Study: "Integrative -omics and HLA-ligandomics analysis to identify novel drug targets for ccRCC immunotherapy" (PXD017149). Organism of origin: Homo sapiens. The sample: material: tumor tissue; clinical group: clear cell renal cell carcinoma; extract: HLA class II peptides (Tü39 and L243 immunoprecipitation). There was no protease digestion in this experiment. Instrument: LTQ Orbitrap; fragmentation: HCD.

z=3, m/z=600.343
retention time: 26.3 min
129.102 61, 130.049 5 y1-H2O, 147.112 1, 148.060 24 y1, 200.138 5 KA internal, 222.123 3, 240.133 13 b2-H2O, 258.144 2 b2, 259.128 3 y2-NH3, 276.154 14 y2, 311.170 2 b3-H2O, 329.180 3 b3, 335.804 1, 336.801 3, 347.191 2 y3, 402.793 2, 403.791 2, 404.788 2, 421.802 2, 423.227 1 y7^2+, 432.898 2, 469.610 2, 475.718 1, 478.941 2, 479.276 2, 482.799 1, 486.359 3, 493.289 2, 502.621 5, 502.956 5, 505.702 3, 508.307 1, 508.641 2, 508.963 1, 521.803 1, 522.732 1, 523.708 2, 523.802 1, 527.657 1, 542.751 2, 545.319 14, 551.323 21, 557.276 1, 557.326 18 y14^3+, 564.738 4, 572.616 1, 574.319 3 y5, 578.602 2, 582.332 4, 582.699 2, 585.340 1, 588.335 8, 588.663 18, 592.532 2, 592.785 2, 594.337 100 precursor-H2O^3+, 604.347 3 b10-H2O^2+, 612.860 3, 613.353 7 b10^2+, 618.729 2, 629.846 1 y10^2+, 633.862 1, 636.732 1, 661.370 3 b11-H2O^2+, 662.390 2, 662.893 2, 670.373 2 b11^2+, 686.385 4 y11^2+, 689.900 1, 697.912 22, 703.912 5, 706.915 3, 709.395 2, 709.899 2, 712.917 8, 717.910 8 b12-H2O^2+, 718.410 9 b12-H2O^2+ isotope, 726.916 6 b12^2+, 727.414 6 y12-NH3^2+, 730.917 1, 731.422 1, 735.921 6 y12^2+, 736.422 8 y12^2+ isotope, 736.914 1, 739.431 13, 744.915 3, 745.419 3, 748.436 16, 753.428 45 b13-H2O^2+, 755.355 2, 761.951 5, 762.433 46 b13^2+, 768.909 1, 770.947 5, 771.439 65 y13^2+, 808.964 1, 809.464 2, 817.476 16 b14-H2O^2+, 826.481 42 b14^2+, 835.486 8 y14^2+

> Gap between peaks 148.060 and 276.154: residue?
For a gap of 128.094, the match is lysine (K), with residue mass 128.095.

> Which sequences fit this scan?
EKAVLRKERDNLAKE
Reliability: 0.99